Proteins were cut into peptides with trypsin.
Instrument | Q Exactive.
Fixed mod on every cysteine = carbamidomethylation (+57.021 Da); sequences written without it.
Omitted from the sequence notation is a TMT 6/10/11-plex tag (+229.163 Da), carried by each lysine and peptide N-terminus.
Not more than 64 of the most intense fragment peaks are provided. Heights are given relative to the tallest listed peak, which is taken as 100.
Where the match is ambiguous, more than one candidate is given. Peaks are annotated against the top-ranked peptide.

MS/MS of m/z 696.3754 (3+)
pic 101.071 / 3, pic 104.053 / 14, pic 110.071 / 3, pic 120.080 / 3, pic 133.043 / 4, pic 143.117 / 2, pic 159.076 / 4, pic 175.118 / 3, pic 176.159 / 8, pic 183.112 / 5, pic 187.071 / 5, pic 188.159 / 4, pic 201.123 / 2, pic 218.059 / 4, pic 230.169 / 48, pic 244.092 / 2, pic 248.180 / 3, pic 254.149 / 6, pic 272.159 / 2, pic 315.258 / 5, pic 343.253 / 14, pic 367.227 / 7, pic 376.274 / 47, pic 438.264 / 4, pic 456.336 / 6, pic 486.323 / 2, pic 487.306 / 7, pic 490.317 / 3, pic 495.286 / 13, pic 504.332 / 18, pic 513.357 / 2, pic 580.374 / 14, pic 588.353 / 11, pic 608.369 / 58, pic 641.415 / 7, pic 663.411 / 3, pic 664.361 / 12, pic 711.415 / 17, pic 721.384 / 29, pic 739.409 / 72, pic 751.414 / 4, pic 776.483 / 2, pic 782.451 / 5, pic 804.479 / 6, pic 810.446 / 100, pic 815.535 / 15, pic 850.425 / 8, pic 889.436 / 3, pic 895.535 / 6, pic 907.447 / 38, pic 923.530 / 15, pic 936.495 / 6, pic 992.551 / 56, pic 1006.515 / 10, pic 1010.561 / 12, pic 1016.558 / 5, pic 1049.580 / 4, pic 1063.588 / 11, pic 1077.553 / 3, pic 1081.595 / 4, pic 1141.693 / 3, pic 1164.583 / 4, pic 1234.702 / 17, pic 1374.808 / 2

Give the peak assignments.
376.274 = y1 +K; 504.332 = y2 +Q; 664.361 = y3 +C; 721.384 = y4 +G; 850.425 = y5 +E; 907.447 = y6 +G; 1006.515 = y7 +V; 1077.553 = y8 +A; 1164.583 = y9 +S; 367.227 = b1 +H; 438.264 = b2 +A; 495.286 = b3 +G; 608.369 = b4 +L; 739.409 = b5 +M; 810.446 = b6 +A; 923.530 = b7 +I; 1010.561 = b8 +S; 1081.595 = b9 +A; 486.323 = y2-H2O; 487.306 = y2-NH3; 889.436 = y6-H2O; 992.551 = b8-H2O; 1063.588 = b9-H2O; 580.374 = a4; 711.415 = a5; 782.451 = a6; 895.535 = a7; 159.076 = internal SA; 183.112 = internal IS-H2O; 187.071 = internal GE; 201.123 = internal IS; 218.059 = internal GC; 244.092 = internal GEG; 254.149 = internal AIS-H2O; 272.159 = internal AIS; 101.071 = immonium Q; 104.053 = immonium M; 110.071 = immonium H; 133.043 = immonium C(cam); 230.169 = cleaved tag

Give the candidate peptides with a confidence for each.
1. HAGLMAISAVGEGCQK, 0.99

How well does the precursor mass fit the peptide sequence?
The mass error is -1.2 ppm, as the calculated m/z is 696.3762.

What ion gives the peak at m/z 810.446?
m/z 810.446 is b6: the first 6 residues (HAGLMA), charge 1+.

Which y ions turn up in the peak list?
y1, y2, y3, y4, y5, y6, y7, y8 and y9.